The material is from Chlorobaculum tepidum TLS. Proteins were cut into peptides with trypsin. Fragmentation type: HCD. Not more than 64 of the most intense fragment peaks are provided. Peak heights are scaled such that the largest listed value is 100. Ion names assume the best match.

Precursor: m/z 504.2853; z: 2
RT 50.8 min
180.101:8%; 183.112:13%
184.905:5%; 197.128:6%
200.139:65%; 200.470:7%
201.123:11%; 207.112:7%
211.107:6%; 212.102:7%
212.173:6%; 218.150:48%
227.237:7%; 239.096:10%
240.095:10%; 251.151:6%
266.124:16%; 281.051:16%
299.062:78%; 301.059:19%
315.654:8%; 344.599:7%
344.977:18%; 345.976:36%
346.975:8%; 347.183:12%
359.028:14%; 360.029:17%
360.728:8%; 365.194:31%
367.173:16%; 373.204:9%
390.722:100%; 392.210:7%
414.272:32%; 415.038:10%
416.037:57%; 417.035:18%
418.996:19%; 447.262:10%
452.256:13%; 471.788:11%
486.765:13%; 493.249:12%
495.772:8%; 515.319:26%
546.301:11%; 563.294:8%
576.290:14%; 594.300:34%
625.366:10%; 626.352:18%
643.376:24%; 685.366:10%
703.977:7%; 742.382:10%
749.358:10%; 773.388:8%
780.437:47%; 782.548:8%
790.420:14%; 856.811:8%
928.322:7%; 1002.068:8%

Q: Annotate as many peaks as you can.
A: 197.128 (internal PV); 200.139 (a2); 201.123 (y2-NH3); 211.107 (b2-NH3); 218.150 (y2); 251.151 (internal LH); 266.124 (internal HQ); 347.183 (b3-H2O); 365.194 (b3); 367.173 (internal HQT); 390.722 (y7^2); 414.272 (y4); 447.262 (y8^2); 493.249 (b4); 495.772 (parent-NH3^2); 515.319 (y5); 576.290 (b5-H2O); 594.300 (b5); 625.366 (y6-H2O); 626.352 (y6-NH3); 643.376 (y6); 773.388 (b7-NH3); 780.437 (y7); 790.420 (b7)

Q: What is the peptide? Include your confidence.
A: NLHQTPVAK - high, 99%

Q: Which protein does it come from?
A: Bacteriochlorophyllide d C-20 methyltransferase (bchU, Q8KGE0), residues 98 to 106.

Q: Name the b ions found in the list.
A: b3, b4, b5 and b7.

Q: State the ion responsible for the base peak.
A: At m/z 390.722 the ion is y7^2, which denotes the last 7 residues (HQTPVAK), charge 2+.